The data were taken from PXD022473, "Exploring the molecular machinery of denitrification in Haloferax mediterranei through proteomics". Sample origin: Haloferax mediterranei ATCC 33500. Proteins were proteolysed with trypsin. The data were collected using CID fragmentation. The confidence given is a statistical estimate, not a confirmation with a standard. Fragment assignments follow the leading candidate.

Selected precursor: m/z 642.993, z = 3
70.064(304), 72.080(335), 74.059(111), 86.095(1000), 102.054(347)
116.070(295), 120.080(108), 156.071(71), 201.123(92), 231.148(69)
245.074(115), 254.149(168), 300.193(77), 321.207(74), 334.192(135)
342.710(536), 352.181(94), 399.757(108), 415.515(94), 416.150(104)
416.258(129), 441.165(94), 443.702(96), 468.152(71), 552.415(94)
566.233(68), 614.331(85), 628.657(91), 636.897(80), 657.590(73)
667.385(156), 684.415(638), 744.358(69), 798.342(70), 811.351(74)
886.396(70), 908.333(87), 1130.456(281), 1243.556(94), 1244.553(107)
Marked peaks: 416.258 = y3; 684.415 = y5; 342.710 = y5²⁺; 416.150 = b3; 886.396 = b7; 443.702 = b7²⁺; 1130.456 = b9; 1243.556 = b10; 667.385 = y5-NH3; 334.192 = y5-NH3²⁺; 245.074 = internal ED; 70.064 = immonium P; 86.095 = immonium L/I; 102.054 = immonium E; 1244.553 = b10 13C
Candidates, best first:
#1 YDHIEDLEDIPK(carb)QLR - tentative